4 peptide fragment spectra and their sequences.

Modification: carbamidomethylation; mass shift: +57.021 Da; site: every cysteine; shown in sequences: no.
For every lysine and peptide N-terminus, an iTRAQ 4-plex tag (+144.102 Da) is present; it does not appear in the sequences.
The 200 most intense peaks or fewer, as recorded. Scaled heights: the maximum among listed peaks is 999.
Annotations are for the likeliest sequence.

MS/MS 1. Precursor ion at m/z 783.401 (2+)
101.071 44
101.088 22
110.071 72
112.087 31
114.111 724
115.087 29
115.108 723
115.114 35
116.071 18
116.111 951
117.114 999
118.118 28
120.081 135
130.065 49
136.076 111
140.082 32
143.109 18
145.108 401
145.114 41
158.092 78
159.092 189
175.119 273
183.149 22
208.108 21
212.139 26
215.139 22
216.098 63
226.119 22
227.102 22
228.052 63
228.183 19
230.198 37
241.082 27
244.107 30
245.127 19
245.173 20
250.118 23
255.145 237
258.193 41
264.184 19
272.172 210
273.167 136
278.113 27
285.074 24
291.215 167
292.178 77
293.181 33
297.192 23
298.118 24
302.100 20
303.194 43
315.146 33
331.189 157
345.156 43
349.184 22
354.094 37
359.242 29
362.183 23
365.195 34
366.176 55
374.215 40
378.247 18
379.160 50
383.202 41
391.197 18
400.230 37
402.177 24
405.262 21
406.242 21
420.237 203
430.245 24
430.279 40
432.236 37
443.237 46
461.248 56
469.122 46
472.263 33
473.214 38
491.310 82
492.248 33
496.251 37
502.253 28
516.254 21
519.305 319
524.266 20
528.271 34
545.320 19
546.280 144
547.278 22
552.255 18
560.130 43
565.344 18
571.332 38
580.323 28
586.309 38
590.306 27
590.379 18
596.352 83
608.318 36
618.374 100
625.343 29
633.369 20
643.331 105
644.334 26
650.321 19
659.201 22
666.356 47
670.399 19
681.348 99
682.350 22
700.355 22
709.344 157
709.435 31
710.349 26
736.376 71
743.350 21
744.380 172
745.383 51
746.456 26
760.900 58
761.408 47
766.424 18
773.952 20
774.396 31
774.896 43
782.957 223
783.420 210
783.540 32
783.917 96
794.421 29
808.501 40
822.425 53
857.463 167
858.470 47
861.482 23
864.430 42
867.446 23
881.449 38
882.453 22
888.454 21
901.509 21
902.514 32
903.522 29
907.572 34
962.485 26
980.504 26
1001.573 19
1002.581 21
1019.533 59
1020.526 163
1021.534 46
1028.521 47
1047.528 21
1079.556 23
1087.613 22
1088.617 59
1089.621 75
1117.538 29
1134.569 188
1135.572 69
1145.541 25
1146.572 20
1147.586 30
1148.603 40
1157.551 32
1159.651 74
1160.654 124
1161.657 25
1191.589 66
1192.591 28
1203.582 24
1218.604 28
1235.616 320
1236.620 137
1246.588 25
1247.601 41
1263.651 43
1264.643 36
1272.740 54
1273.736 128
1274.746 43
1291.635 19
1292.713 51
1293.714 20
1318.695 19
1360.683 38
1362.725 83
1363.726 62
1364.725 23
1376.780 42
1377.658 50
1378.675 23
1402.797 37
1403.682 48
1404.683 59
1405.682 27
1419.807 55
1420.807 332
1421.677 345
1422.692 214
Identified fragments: 175.119 -> y1 +R; 272.172 -> y2 +P; 400.230 -> y3 +Q; 586.309 -> y4 +W; 643.331 -> y5 +G; 744.380 -> y6 +T; 857.463 -> y7 +L; 1020.526 -> y8 +Y; 1134.569 -> y9 +N; 1235.616 -> y10 +T; 331.189 -> b1 +W; 432.236 -> b2 +T; 546.280 -> b3 +N; 709.344 -> b4 +Y; 822.425 -> b5 +L; 980.504 -> b7 +TG; 158.092 -> y1-NH3; 255.145 -> y2-NH3; 383.202 -> y3-NH3; 502.253 -> y8-NH3(2+); 1117.538 -> y9-NH3; 528.271 -> b3-H2O; 962.485 -> b7-H2O; 303.194 -> a1; 681.348 -> a4; 774.396 -> p-H2O(2+); 774.896 -> p-NH3(2+); 345.156 -> internal TGW; 379.160 -> internal TNY; 391.197 -> internal NYL; 473.214 -> internal TGWQ; 492.248 -> internal TNYL; 101.071 -> Q immonium; 112.087 -> R-NH3 immonium; 136.076 -> Y immonium; 159.092 -> W immonium; 145.108 -> tag ion; 114.111 -> reporter; 115.108 -> reporter; 115.114 -> reporter; 116.111 -> reporter; 117.114 -> reporter; 118.118 -> reporter 13C; 547.278 -> b3 13C; 644.334 -> y5 13C; 682.350 -> a4 13C; 710.349 -> b4 13C; 745.383 -> y6 13C; 858.470 -> y7 13C; 1021.534 -> y8 13C; 1135.572 -> y9 13C; 1236.620 -> y10 13C
Best hit: WTNYLTGWQPR, probability 99%
Monoisotopic mass: 1564.7908 Da
Intensity explained: 52%

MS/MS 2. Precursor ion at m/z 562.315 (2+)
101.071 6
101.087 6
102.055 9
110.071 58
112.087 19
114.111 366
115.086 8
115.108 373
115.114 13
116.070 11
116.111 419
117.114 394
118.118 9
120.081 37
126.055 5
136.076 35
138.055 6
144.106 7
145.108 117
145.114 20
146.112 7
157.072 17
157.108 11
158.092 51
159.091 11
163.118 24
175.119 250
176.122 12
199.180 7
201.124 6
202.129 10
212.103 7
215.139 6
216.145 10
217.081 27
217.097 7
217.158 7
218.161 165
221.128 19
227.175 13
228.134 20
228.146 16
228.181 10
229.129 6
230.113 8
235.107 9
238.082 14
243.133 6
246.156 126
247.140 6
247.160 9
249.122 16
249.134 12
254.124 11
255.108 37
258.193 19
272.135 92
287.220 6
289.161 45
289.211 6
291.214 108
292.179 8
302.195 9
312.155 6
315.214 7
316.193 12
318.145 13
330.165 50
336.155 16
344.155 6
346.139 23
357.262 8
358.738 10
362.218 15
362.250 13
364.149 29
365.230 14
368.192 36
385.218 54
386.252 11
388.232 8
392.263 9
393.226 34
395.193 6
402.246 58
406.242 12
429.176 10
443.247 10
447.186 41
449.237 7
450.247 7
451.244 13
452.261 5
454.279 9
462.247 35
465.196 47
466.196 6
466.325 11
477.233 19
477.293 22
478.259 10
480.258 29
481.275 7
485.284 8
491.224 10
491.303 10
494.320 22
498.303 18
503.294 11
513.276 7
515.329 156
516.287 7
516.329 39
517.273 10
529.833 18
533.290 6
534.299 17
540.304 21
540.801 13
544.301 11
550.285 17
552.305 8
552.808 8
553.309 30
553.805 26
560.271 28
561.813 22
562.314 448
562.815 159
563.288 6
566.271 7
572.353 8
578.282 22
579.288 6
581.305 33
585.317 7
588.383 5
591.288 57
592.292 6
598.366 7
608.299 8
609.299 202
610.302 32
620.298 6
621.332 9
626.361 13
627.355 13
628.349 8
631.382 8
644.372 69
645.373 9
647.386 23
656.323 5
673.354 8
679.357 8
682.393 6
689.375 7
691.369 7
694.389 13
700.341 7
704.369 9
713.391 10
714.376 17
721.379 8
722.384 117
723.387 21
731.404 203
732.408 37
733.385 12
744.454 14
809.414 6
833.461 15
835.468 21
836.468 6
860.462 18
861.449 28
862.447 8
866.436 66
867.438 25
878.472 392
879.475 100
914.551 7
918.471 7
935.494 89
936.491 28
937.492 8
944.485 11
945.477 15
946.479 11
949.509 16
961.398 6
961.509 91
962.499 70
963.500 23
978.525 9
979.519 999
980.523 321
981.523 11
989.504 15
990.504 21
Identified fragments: 175.119 -> y1 +R; 289.161 -> y2 +N; 402.246 -> y3 +L; 515.329 -> y4 +I; 644.372 -> y5 +E; 731.404 -> y6 +S; 878.472 -> y7 +F; 246.156 -> b1 +T; 393.226 -> b2 +F; 480.258 -> b3 +S; 609.299 -> b4 +E; 722.384 -> b5 +I; 835.468 -> b6 +L; 949.509 -> b7 +N; 157.108 -> y1-H2O; 158.092 -> y1-NH3; 272.135 -> y2-NH3; 385.218 -> y3-NH3; 498.303 -> y4-NH3; 626.361 -> y5-H2O; 713.391 -> y6-H2O; 714.376 -> y6-NH3; 860.462 -> y7-H2O; 861.449 -> y7-NH3; 462.247 -> b3-H2O; 591.288 -> b4-H2O; 704.369 -> b5-H2O; 218.161 -> a1; 365.230 -> a2; 452.261 -> a3; 581.305 -> a4; 694.389 -> a5; 553.309 -> p-H2O(2+); 562.314 -> p(2+); 199.180 -> internal IL-CO; 215.139 -> internal EI-CO; 217.081 -> internal SE; 217.097 -> internal FS-H2O; 227.175 -> internal IL; 228.134 -> internal LN; 235.107 -> internal FS; 243.133 -> internal EI; 312.155 -> internal SEI-H2O; 330.165 -> internal SEI; 346.139 -> internal FSE-H2O; 364.149 -> internal FSE; 443.247 -> internal SEIL; 477.233 -> internal FSEI; 102.055 -> E immonium; 112.087 -> R-NH3 immonium; 120.081 -> F immonium; 145.108 -> tag ion; 114.111 -> reporter; 115.108 -> reporter; 115.114 -> reporter; 116.111 -> reporter; 117.114 -> reporter; 118.118 -> reporter 13C; 146.112 -> tag ion 13C; 176.122 -> y1 13C; 247.160 -> b1 13C; 516.329 -> y4 13C; 562.815 -> p(2+) 13C; 592.292 -> b4-H2O 13C; 610.302 -> b4 13C; 645.373 -> y5 13C; 723.387 -> b5 13C; 732.408 -> y6 13C; 836.468 -> b6 13C; 862.447 -> y7-NH3 13C; 879.475 -> y7 13C
Best hit: TFSEILNR, probability 99%
Monoisotopic mass: 1122.6155 Da
Intensity explained: 62%

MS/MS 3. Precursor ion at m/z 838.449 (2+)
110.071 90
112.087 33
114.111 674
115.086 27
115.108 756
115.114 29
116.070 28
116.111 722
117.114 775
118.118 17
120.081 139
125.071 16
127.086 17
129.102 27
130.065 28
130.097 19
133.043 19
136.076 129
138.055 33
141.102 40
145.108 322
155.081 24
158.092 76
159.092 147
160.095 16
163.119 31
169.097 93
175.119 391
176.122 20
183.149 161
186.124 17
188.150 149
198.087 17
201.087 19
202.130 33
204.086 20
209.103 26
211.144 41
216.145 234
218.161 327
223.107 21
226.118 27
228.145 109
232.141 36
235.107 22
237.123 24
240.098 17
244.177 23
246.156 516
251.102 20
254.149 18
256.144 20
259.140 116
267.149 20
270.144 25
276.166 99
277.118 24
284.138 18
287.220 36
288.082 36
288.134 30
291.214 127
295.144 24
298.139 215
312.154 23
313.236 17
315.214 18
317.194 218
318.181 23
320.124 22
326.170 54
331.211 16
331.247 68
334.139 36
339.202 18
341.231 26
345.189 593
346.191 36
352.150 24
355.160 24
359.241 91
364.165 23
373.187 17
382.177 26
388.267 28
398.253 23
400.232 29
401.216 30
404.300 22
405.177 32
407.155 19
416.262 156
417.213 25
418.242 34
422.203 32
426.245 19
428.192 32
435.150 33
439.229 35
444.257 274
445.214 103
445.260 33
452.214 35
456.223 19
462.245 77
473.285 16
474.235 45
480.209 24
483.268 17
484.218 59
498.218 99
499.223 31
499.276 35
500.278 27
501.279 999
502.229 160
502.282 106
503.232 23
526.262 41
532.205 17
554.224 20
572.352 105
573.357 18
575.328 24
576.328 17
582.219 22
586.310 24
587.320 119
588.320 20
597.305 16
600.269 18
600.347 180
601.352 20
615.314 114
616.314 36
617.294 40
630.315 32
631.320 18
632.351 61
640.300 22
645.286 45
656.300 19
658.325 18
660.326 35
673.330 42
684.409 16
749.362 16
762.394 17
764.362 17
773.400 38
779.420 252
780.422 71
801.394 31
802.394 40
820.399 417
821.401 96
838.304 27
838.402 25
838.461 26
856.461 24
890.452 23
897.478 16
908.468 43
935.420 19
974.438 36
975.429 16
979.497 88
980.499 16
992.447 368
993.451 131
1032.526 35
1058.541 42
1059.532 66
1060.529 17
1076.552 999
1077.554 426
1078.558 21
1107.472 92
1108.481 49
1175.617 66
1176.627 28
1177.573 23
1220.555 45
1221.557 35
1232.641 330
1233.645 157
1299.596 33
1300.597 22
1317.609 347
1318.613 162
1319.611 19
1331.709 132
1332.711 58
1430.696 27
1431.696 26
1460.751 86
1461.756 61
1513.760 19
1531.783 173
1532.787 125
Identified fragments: 175.119 -> y1 +R; 276.166 -> y2 +T; 462.245 -> y3 +W; 575.328 -> y4 +I; 632.351 -> y5 +G; 779.420 -> y6 +F; 908.468 -> y7 +E; 979.497 -> y8 +A; 1076.552 -> y9 +P; 1175.617 -> y10 +V; 1232.641 -> y11 +G; 1331.709 -> y12 +V; 1460.751 -> y13 +E; 216.145 -> b1 +A; 345.189 -> b2 +E; 444.257 -> b3 +V; 501.279 -> b4 +G; 600.347 -> b5 +V; 897.478 -> b8 +PAE; 158.092 -> y1-NH3; 259.140 -> y2-NH3; 445.214 -> y3-NH3; 762.394 -> y6-NH3; 890.452 -> y7-H2O; 1058.541 -> y9-H2O; 1059.532 -> y9-NH3; 426.245 -> b3-H2O; 483.268 -> b4-H2O; 188.150 -> a1; 317.194 -> a2; 416.262 -> a3; 473.285 -> a4; 572.352 -> a5; 141.102 -> internal PA-CO; 169.097 -> internal PA; 201.087 -> internal AE; 254.149 -> internal GVP; 277.118 -> internal EF; 288.134 -> internal WT; 298.139 -> internal PAE; 318.181 -> internal FGI; 334.139 -> internal EFG; 401.216 -> internal IWT; 405.177 -> internal AEFG; 502.229 -> internal PAEFG; 615.314 -> internal PAEFGI; 112.087 -> R-NH3 immonium; 120.081 -> F immonium; 159.092 -> W immonium; 145.108 -> tag ion; 114.111 -> reporter; 115.108 -> reporter; 115.114 -> reporter; 116.111 -> reporter; 117.114 -> reporter; 118.118 -> reporter 13C; 160.095 -> W immonium 13C; 176.122 -> y1 13C; 346.191 -> b2 13C; 445.260 -> b3 13C; 502.282 -> b4 13C; 503.232 -> internal PAEFG 13C; 573.357 -> a5 13C; 576.328 -> y4 13C; 601.352 -> b5 13C; 616.314 -> internal PAEFGI 13C; 780.422 -> y6 13C; 980.499 -> y8 13C; 1060.529 -> y9-NH3 13C; 1077.554 -> y9 13C; 1078.558 -> y9 13C2; 1176.627 -> y10 13C; 1233.645 -> y11 13C; 1332.711 -> y12 13C; 1461.756 -> y13 13C
Best hit: AEVGVPAEFGIWTR, probability 99%
Monoisotopic mass: 1674.8851 Da
Intensity explained: 64%

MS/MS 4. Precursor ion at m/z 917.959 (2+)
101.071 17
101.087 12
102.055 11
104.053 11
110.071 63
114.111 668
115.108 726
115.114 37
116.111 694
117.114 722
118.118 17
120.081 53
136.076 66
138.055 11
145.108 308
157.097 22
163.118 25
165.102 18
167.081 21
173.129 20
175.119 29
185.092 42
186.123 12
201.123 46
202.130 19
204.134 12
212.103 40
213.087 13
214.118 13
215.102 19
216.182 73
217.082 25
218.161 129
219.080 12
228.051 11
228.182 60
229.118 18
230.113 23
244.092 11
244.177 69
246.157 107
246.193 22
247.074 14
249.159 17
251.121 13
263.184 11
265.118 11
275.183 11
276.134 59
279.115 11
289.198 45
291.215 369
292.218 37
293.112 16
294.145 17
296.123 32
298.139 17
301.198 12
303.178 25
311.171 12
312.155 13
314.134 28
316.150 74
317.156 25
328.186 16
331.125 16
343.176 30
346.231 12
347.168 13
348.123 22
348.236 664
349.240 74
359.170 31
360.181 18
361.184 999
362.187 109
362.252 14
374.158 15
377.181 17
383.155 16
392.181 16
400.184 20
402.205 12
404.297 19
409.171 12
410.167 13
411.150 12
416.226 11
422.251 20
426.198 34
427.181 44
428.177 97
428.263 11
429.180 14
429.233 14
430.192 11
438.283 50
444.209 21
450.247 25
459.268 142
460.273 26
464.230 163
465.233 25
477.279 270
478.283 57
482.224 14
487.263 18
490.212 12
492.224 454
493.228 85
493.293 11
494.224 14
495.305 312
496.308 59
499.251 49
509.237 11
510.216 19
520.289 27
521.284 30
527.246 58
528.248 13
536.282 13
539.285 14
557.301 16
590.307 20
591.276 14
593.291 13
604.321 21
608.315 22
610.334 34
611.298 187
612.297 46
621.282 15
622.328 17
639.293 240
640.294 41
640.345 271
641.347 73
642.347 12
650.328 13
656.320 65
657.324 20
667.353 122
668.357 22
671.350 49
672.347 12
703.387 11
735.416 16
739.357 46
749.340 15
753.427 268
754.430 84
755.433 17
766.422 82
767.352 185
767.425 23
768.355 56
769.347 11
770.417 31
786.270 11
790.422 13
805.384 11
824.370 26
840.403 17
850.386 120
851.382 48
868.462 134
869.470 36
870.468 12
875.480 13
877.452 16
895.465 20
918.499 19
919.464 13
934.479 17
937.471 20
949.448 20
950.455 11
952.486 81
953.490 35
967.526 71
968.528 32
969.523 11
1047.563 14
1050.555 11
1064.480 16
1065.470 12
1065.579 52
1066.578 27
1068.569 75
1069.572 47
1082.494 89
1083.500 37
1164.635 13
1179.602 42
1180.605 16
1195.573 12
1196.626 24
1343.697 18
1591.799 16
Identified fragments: 291.215 -> y1 +K; 348.236 -> y2 +G; 477.279 -> y3 +E; 640.345 -> y4 +Y; 753.427 -> y5 +L; 967.526 -> y7 +VD; 1068.569 -> y8 +T; 1196.626 -> y9 +Q; 1343.697 -> y10 +F; 246.157 -> b1 +T; 361.184 -> b2 +D; 492.224 -> b3 +M; 639.293 -> b4 +F; 767.352 -> b5 +Q; 1082.494 -> b8 +TVD; 1195.573 -> b9 +L; 459.268 -> y3-H2O; 622.328 -> y4-H2O; 735.416 -> y5-H2O; 1050.555 -> y8-H2O; 1179.602 -> y9-NH3; 590.307 -> y9-NH3(2+); 343.176 -> b2-H2O; 621.282 -> b4-H2O; 749.340 -> b5-H2O; 850.386 -> b6-H2O; 1064.480 -> b8-H2O; 1065.470 -> b8-NH3; 218.161 -> a1; 464.230 -> a3; 611.298 -> a4; 739.357 -> a5; 173.129 -> internal TV-CO; 201.123 -> internal TV; 212.103 -> internal QT-H2O; 215.102 -> internal VD; 219.080 -> internal DM-CO; 229.118 -> internal DL; 230.113 -> internal QT; 247.074 -> internal DM; 251.121 -> internal MF-CO; 265.118 -> internal YE-CO; 276.134 -> internal FQ; 279.115 -> internal MF; 293.112 -> internal YE; 298.139 -> internal TVD-H2O; 316.150 -> internal TVD; 328.186 -> internal VDL; 359.170 -> internal FQT-H2O; 377.181 -> internal FQT; 392.181 -> internal DLY; 429.233 -> internal TVDL; 444.209 -> internal QTVD; 101.071 -> Q immonium; 102.055 -> E immonium; 104.053 -> M immonium; 120.081 -> F immonium; 136.076 -> Y immonium; 145.108 -> tag ion; 114.111 -> reporter; 115.108 -> reporter; 115.114 -> reporter; 116.111 -> reporter; 117.114 -> reporter; 118.118 -> reporter 13C; 292.218 -> y1 13C; 317.156 -> internal TVD 13C; 349.240 -> y2 13C; 362.187 -> b2 13C; 460.273 -> y3-H2O 13C; 465.233 -> a3 13C; 478.283 -> y3 13C; 493.228 -> b3 13C; 612.297 -> a4 13C; 640.294 -> b4 13C; 641.347 -> y4 13C; 642.347 -> y4 13C2; 754.430 -> y5 13C; 755.433 -> y5 13C2; 768.355 -> b5 13C; 851.382 -> b6-H2O 13C; 968.528 -> y7 13C; 969.523 -> y7 13C2; 1069.572 -> y8 13C; 1083.500 -> b8 13C; 1180.605 -> y9-NH3 13C
Best hit: TDMFQTVDLYEGK, probability 99%
Monoisotopic mass: 1833.9062 Da
Intensity explained: 75%

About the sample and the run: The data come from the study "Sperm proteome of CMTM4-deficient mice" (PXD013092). Sample: Mus musculus. Recorded for this sample: material: sperm; itraq mix: Cmtm4 knockout and wild type. Protease used: trypsin. The instrument was Q Exactive.